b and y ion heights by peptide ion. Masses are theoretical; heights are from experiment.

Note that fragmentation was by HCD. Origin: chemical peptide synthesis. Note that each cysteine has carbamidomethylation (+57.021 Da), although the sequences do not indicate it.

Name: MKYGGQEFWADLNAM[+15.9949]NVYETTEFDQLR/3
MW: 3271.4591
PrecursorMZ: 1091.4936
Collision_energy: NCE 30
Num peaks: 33
175.1190 18 y1
260.1427 10 b2
269.1281 5 b5^2+
288.2030 6 y2
404.2034 5 y6^2+
416.2616 36 y3
423.2061 6 b3
480.2275 2 b4
531.2885 14 y4
564.2526 2 b9^2+
657.2846 5 b11^2+
665.3076 8 b6
678.3569 25 y5
713.8267 3 b12^2+
770.8481 4 b13^2+
794.3502 12 b7
806.3666 8 b14^2+
807.3995 24 y6
831.3774 3 y13^2+
908.4472 28 y7
941.4186 16 b8
986.4400 2 b17^2+
1009.4949 52 y8
1127.4979 10 b9
1138.5375 42 y9
1198.5350 7 b10
1301.6008 100 y10
1304.5867 5 y21^2+
1313.5619 13 b11
1400.6692 11 y11
1426.6460 6 b12
1514.7122 12 y12
1540.6890 4 b13

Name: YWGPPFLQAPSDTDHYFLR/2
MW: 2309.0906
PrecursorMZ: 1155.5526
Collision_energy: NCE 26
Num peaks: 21
175.1190 11 y1
288.2030 2 y2
407.1714 2 b3
435.2714 7 y3
504.2242 3 b4
598.3348 3 y4
735.3937 15 y5
748.3453 8 b6
850.4206 3 y6
861.4294 19 b7
951.4683 9 y7
952.4705 92 y16^2+
980.9813 100 y17^2+
989.4880 16 b8
1060.5250 23 b9
1074.0209 12 y18^2+
1250.5801 49 y10
1321.6172 29 y11
1359.6368 2 b12
1449.6757 17 y12
1562.7598 5 y13

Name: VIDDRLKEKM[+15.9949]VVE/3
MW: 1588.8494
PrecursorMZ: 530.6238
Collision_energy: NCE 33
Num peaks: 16
148.0604 88 y1
213.1598 97 b2
247.1288 18 y2
328.1867 1 b3
485.2718 13 b8^2+
549.3193 7 b9^2+
574.3288 7 y9^2+
599.3148 2 b5
621.3276 3 y5
622.8370 28 b10^2+
631.8423 26 y10^2+
672.3712 63 b11^2+
689.3558 100 y11^2+
721.9054 15 b12^2+
745.8978 59 y12^2+
750.3702 3 y6

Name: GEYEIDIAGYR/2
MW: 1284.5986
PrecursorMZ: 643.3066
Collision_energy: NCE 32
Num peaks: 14
175.1190 15 y1
187.0713 21 b2
338.1823 4 y2
350.1347 22 b3
395.2037 27 y3
466.2408 43 y4
479.1772 16 b4
579.3250 48 y5
592.2613 3 b5
694.3519 100 y6
707.2883 1 b6
807.4359 85 y7
936.4785 53 y8
1099.5419 25 y9

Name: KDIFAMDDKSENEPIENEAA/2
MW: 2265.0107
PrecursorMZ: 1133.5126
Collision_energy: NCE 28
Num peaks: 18
244.1292 18 b2
357.2133 27 b3
504.2816 28 b4
575.3188 38 b5
706.3593 32 b6
743.3570 100 y7
762.3378 20 b13^2+
810.8641 19 b14^2+
821.3862 52 b7
867.4062 35 b15^2+
931.9275 71 b16^2+
936.4131 37 b8
986.4425 13 y9
988.9489 33 b17^2+
1053.4702 77 b18^2+
1064.5081 23 b9
1088.9888 78 b19^2+
1523.6682 20 b13

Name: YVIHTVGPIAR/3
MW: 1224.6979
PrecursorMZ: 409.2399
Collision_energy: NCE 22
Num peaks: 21
175.1190 3 y1
228.6501 30 y4^2+
246.1561 13 y2
257.1608 18 y5^2+
263.1390 26 b2
306.6950 1 y6^2+
307.6685 11 b5^2+
357.2027 3 b6^2+
359.2401 18 y3
385.7134 4 b7^2+
425.7483 39 y8^2+
434.2398 2 b8^2+
456.2929 27 y4
482.2903 100 y9^2+
513.3143 79 y5
531.8246 65 y10^2+
612.3828 17 y6
614.3297 11 b5
713.4304 40 y7
770.4196 12 b7
850.4894 2 y8

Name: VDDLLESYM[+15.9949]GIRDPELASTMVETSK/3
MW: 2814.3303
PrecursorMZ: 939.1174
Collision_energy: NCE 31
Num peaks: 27
147.1128 7 y1
215.1026 15 b2
234.1448 11 y2
330.1296 100 b3
335.1925 21 y3
398.1995 5 y7^2+
443.2137 28 b4
464.2351 17 y4
556.2977 8 b5
563.3035 10 y5
685.3403 4 b6
694.3440 7 y6
782.3878 17 y14^2+
795.3917 6 y7
838.9298 3 y15^2+
867.4406 14 y16^2+
882.4237 15 y8
940.9583 10 y17^2+
953.4608 13 y9
1022.4899 16 y18^2+
1066.0060 31 y19^2+
1130.5272 49 y20^2+
1187.0692 28 y21^2+
1243.6113 7 y22^2+
1292.6403 15 y12
1301.1248 4 y23^2+
1358.6382 6 y24^2+

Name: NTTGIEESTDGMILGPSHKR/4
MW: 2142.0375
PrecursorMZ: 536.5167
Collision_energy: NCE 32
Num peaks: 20
175.1190 23 y1
216.0979 28 b2
312.6824 4 y5^2+
341.1932 35 y6^2+
374.1670 7 b4
397.7352 41 y7^2+
454.2773 35 y8^2+
519.7975 6 y9^2+
527.3049 7 y4
548.3082 44 y10^2+
605.8217 51 y11^2+
624.3576 30 y5
656.3455 38 y12^2+
681.3791 100 y6
699.8616 36 y13^2+
764.3828 17 y14^2+
794.4631 47 y7
828.9041 8 y15^2+
907.5472 7 y8
1095.6091 5 y10

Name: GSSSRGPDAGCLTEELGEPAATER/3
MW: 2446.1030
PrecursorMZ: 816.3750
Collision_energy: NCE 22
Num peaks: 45
175.1190 2 y1
304.1616 2 y2
322.6718 17 y6^2+
387.1931 2 y7^2+
405.2092 6 y3
472.2458 3 y9^2+
475.2259 3 b5
476.2463 5 y4
516.7118 4 b11^2+
532.2474 1 b6
536.7671 2 y10^2+
547.2834 2 y5
573.2538 7 b12^2+
601.2884 2 y11^2+
623.7776 11 b13^2+
644.3362 74 y6
651.8123 2 y12^2+
688.2990 13 b14^2+
744.3271 14 b8
752.8203 48 b15^2+
773.3788 19 y7
788.3696 1 y14^2+
809.3623 41 b16^2+
815.3642 7 b9
830.4003 100 y8
837.8730 12 b17^2+
852.3989 1 y16^2+
872.3857 3 b10
902.3943 29 b18^2+
943.4843 23 y9
950.9207 1 b19^2+
958.4387 1 y18^2+
986.4393 2 b20^2+
986.9495 2 y19^2+
1021.9578 2 b21^2+
1032.4164 4 b11
1072.5270 12 y10
1145.5004 7 b12
1201.5696 6 y11
1246.5481 3 b13
1302.6172 5 y12
1375.5907 2 b14
1415.7013 1 y13
1504.6333 3 b15
1803.7814 2 b18

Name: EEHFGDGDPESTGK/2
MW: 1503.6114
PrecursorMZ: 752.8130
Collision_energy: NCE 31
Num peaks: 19
147.1128 8 y1
204.1343 17 y2
305.1819 17 y3
392.2140 28 y4
396.1514 56 b3
543.2198 14 b4
618.3093 100 y6
623.7704 61 y12^2+
688.2917 8 y13^2+
715.2682 9 b6
790.3577 18 y8
887.3166 38 b8
905.3847 8 y9
962.4061 63 y10
1109.4746 49 y11
1113.4120 5 b10
1200.4440 1 b11
1246.5334 2 y12
1358.5132 2 b13

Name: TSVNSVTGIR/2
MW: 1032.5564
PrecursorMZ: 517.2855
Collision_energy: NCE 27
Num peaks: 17
175.1190 6 y1
189.0870 29 b2
288.1554 4 b3
288.2030 2 y2
345.2245 10 y3
373.7114 2 y7^2+
402.1983 5 b4
423.2456 8 y8^2+
446.2722 31 y4
466.7616 2 y9^2+
489.2303 2 b5
545.3406 21 y5
588.2988 1 b6
632.3726 41 y6
746.4155 100 y7
845.4839 43 y8
932.5160 6 y9

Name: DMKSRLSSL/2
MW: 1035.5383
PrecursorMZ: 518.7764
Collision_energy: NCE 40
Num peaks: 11
132.1019 61 y1
219.1339 41 y2
309.6550 8 b5^2+
395.7427 16 y7^2+
409.7131 5 b7^2+
461.2629 8 y8^2+
575.3511 9 y5
618.3028 8 b5
662.3832 100 y6
790.4781 86 y7
818.4189 10 b7

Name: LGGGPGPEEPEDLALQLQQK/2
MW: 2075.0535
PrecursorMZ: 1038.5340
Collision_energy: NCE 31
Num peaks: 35
147.1128 7 y1
171.1128 3 b2
228.1343 1 b3
275.1714 23 y2
285.1557 7 b4
382.2085 4 b5
403.2299 21 y3
439.2299 16 b6
516.3140 45 y4
536.2827 2 b7
641.8537 4 y11^2+
644.3726 33 y5
665.3253 14 b8
757.4567 28 y6
794.3679 30 b9
819.4227 14 y14^2+
828.4938 26 y7
847.9334 2 y15^2+
896.4598 54 y16^2+
924.9705 11 y17^2+
941.5778 18 y8
953.4813 5 y18^2+
981.9920 2 y19^2+
1056.6047 11 y9
1135.4902 6 b12
1185.6473 5 y10
1248.5742 4 b13
1282.7002 100 y11
1319.6113 7 b14
1411.7427 16 y12
1432.6954 5 b15
1540.7853 4 y13
1560.7540 3 b16
1637.8381 16 y14
1694.8595 6 y15

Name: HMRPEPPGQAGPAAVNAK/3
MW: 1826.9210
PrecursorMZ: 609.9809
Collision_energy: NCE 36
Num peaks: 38
147.1128 15 y1
218.1499 18 y2
269.1067 14 b2
287.1714 3 y6^2+
326.1552 30 b5^2+
332.1928 41 y3
335.6978 32 y7^2+
364.2085 5 y8^2+
374.6816 100 b6^2+
423.2080 12 b7^2+
425.2078 19 b3
431.2613 20 y4
451.7187 23 b8^2+
515.7480 51 b9^2+
522.2606 4 b4
540.7935 2 y12^2+
551.2665 17 b10^2+
573.3355 28 y6
579.7773 26 b11^2+
589.3198 8 y13^2+
628.3036 5 b12^2+
651.3032 62 b5
663.8222 19 b13^2+
670.3882 32 y7
699.3408 12 b14^2+
727.4097 41 y8
748.3559 19 b6
748.8750 2 b15^2+
780.4181 3 y16^2+
798.4468 30 y9
845.9383 4 y17^2+
902.4301 40 b8
983.5269 10 y11
1030.4888 14 b9
1080.5796 6 y12
1101.5259 6 b10
1158.5472 12 b11
1177.6324 3 y13